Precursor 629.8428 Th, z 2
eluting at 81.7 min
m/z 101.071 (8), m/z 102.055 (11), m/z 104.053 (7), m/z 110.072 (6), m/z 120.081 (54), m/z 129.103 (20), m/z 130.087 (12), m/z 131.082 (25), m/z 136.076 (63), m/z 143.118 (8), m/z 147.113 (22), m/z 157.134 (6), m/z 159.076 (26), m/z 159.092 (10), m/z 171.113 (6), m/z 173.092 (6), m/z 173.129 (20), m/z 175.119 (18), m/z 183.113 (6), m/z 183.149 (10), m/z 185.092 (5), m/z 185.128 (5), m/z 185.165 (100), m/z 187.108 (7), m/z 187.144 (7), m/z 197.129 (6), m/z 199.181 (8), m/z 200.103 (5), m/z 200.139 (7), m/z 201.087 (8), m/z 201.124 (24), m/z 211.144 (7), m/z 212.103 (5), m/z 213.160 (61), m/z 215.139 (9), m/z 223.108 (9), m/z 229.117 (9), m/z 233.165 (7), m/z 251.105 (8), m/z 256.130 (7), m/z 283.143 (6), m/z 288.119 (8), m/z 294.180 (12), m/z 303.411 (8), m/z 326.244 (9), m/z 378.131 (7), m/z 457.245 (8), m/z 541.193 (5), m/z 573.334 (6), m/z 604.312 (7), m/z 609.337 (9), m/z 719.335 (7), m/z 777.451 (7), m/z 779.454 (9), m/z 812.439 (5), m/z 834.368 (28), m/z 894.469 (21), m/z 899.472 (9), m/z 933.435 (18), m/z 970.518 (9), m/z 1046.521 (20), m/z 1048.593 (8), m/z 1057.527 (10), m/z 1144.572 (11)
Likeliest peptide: LVLVN(+0.98)DFYFK (confident)
Mods: deamidation on N5
Molecular formula: C63H91N11O16
Mass error: +5.2 ppm
Intensity explained: 51%
Annotation: {"120.081": "immonium F", "129.103": "y1-H2O", "130.087": "y1-NH3", "136.076": "immonium Y", "147.113": "y1", "185.165": "a2", "213.160": "b2", "294.180": "y2", "326.244": "b3", "378.131": "internal N(+0.98)DF", "457.245": "y3", "541.193": "internal N(+0.98)DFY", "604.312": "y4", "719.335": "y5", "834.368": "y6", "933.435": "y7", "1046.521": "y8"}

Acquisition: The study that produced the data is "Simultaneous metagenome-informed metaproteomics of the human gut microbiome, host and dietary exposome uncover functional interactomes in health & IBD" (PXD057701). Species in the dataset: Homo sapiens and Mus musculus. Enzyme: trypsin. Fragmentation technique: HCD.